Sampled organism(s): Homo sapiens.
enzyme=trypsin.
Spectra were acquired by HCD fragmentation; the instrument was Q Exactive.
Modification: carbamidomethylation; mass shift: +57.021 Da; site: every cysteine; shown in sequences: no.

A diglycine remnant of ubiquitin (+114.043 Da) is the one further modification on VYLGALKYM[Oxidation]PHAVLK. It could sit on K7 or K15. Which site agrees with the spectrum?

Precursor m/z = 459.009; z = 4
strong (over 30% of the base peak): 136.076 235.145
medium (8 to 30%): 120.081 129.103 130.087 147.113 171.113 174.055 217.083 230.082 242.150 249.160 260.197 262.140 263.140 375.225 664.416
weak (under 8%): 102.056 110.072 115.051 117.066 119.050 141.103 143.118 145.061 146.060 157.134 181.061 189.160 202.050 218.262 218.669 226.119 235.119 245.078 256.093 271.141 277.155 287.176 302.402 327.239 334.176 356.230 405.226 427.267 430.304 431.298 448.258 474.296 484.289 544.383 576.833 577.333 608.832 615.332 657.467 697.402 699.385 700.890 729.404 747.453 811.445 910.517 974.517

The answer is K7, corresponding to VYLGALK[GG]YM[Oxidation]PHAVLK. K7, not K15, is consistent with y1 at 147.113, y2 at 260.197 and y6 at 664.416.

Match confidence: 99%
What each peak is:
136.08	Imm-Y
235.15	a2
249.16	int(YL-CO)
129.10	y1-H2O
147.11	y1
664.42	y6
130.09	y1-NH3
171.11	int(LG)
242.15	int(LGA)
263.14	b2
260.20	y2
974.52	y8
430.30	y4
910.52	y8-CH4SO
110.07	Imm-H
484.29	int(GALK[GG])
405.23	int(PHAV)
277.16	int(YL)
356.23	int(LK[GG])
235.12	int(PH)
427.27	int(ALK[GG])
143.12	int(LG-CO)
729.40	y12 2+
334.18	int(YLG)
608.83	y9 2+
577.33	y9-CH4SO 2+ M+1
697.40	y12-CH4SO 2+
700.89	y11 2+
747.45	y7-CH4SO
811.45	y7
576.83	y9-CH4SO 2+